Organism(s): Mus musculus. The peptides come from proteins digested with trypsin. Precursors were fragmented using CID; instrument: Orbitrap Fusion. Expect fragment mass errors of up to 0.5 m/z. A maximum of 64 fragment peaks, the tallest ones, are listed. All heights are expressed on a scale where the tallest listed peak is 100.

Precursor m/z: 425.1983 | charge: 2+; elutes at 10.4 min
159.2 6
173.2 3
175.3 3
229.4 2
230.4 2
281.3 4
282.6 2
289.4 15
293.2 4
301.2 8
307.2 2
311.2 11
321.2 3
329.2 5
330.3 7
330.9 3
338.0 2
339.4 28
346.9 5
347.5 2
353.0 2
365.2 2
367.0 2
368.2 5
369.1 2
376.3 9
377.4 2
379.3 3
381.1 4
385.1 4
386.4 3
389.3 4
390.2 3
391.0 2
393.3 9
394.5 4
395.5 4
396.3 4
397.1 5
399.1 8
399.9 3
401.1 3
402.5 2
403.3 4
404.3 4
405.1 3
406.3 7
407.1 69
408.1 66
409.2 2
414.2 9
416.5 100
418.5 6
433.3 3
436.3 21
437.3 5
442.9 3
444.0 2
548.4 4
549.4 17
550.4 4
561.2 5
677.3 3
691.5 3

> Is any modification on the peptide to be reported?
The answer is yes: oxidation on M5.

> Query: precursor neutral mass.
The neutral mass is 848.382 Da, from (m/z − 1.00728) × 2.

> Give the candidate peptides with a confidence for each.
GDQLM[+15.9949]NR, 0.99

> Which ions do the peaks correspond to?
173.2 b2+; 175.3 y1+; 289.4 y2+; 301.2 b3+; 339.4 y5++; 414.2 b4+; 416.5 parent-H2O++; 436.3 y3+; 437.3 y3+ 13C; 549.4 y4+; 550.4 y4+ 13C